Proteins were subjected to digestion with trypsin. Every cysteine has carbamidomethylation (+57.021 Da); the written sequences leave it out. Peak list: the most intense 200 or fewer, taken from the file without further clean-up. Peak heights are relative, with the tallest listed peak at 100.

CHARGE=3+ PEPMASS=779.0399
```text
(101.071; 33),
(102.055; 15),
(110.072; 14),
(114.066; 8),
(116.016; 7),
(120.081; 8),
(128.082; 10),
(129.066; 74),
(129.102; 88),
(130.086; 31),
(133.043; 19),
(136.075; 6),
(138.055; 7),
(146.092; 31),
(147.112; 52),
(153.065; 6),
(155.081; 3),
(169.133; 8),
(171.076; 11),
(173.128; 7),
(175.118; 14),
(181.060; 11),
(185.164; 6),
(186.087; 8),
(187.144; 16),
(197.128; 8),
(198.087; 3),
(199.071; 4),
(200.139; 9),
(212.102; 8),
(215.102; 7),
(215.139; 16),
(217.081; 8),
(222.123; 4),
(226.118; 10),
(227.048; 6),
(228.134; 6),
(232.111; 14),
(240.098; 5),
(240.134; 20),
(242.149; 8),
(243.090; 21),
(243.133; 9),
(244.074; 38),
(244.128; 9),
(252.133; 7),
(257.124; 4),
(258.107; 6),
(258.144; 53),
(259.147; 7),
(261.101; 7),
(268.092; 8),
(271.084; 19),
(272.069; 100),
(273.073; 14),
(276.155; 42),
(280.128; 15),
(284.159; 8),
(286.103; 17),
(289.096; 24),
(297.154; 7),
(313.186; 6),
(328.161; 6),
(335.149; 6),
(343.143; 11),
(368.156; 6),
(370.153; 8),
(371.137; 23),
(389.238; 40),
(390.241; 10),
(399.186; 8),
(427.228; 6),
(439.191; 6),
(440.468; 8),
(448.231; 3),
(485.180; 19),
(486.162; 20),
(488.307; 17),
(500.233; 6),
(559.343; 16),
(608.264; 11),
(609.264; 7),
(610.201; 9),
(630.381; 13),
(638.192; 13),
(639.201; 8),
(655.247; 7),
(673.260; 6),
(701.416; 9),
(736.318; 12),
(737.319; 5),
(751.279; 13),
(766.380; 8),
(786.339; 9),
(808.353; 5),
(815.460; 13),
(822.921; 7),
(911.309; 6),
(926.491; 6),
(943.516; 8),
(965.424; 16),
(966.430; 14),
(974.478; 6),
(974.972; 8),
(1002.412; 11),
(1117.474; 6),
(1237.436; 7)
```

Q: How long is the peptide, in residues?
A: Number of residues: 21.

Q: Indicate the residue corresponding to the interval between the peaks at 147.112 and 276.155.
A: The interval measures 129.043 and matches glutamate (E), residue mass 129.043.

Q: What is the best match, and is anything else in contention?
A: QCVDSTLTDEDKQNAAAVIEK
Confidence: 0.99
Competing matches: n/a

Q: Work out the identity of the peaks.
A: 147.112: y1+ | 276.155: y2+ | 389.238: y3+ | 488.307: y4+ | 559.343: y5+ | 630.381: y6+ | 701.416: y7+ | 815.460: y8+ | 943.516: y9+ | 766.380: y14++ | 822.921: y15++ | 974.478: y18++ | 289.096: b2+ | 129.102: y1-H2O+ | 130.086: y1-NH3+ | 258.144: y2-H2O+ | 926.491: y9-NH3+ | 271.084: b2-H2O+ | 272.069: b2-NH3+ | 370.153: b3-H2O+ | 371.137: b3-NH3+ | 485.180: b4-H2O+ | 486.162: b4-NH3+ | 673.260: b6-H2O+ | 786.339: b7-H2O+ | 1002.412: b9-H2O+ | 965.424: b18-NH3++ | 101.071: a1+ | 261.101: a2+ | 186.087: int NA | 187.144: int TL-CO | 197.128: int TL-H2O | 199.071: int TD-H2O | 215.102: int VD | 215.139: int TL | 217.081: int TD | 242.149: int AAV | 243.133: int IE | 244.128: int DK | 257.124: int NAA | 313.186: int AAAV | 328.161: int NAAA | 102.055: imm. E | 133.043: imm. C(cam) | 259.147: y2-H2O+ M+1 | 273.073: b2-NH3+ M+1 | 390.241: y3+ M+1 | 974.972: y18++ M+1

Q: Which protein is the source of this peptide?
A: Androgen-binding protein (Apbh, D2XZ41), residues 65 to 85 (other genes whose proteins hold it: 1).